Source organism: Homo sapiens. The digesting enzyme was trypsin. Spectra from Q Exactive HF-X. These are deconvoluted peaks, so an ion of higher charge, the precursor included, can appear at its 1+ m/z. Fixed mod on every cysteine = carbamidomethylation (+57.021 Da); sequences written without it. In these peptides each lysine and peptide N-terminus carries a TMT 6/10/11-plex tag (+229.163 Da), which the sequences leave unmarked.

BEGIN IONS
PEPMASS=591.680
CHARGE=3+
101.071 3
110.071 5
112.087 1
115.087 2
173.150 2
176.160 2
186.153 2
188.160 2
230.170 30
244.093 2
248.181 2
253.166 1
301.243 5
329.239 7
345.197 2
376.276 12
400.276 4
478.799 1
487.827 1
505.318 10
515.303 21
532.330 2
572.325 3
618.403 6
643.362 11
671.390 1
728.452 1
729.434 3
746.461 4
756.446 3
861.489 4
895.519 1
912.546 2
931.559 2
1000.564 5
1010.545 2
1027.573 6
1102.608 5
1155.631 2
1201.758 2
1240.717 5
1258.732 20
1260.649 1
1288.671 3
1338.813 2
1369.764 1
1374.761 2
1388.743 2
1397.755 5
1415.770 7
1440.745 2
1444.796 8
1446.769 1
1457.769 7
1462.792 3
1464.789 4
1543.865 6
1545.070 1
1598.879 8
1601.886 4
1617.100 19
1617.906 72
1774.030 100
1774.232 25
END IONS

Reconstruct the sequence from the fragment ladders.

The neutral mass of the precursor (m/z 591.680, 3+) is 1772.018 Da.

Start at 19.018 (water plus a proton) and follow the y series from the C-terminus:
y1 376.276: +357.258 = K(+229.16)
y2 505.318: +129.042 = E
y3 618.403: +113.085 = L/I
y4 746.461: +128.058 = Q
y5 861.489: +115.028 = D
y 1258.732: +397.243 = a gap of unknown composition
y 1444.796: +186.064 = possibly W, or A + D, or E + G (order not shown)
Last y -> MH+ (whole peptide): 328.23 = V with the terminal +229.16

b series, reading in from the N-terminus, initial value a proton (1.007):
b1 329.239: +328.232 = V with the terminal +229.16
b2 400.276: +71.037 = A
b3 515.303: +115.027 = D
b4 643.362: +128.059 = Q
b5 756.446: +113.084 = L/I
b6 912.546: +156.100 = R
b7 1027.573: +115.027 = D
b8 1155.631: +128.058 = Q
b10 1397.755: +242.124 = possibly E + L/I (order not shown)
The whole peptide (MH+ - H2O) lies 357.26 above the last b ion, matching K(+229.16)

Record: peptide VADQLRDQLEK, matched; mass 1772.020 Da, calculated. The steps do not tell L from I, so the letters chosen there are not shown by the ladders.

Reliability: firm
Explained peaks:
- y1, 376.276
- y2, 505.318
- y2 2+, 253.166
- y3, 618.403
- y4, 746.461
- y5, 861.489
- y8, 1258.732
- y10, 1444.796
- b1, 329.239
- b2, 400.276
- b3, 515.303
- b4, 643.362
- b5, 756.446
- b6, 912.546
- b7, 1027.573
- b8, 1155.631
- b10, 1397.755
- y4-H2O, 728.452
- y4-NH3, 729.434
- y6-NH3, 1000.564
- y8-H2O, 1240.717
- b6-NH3, 895.519
- b7-NH3, 1010.545
- a1, 301.243
- a10, 1369.764
- imm(Q), 101.071
- imm(R-NH3), 112.087
- tag ion, 230.170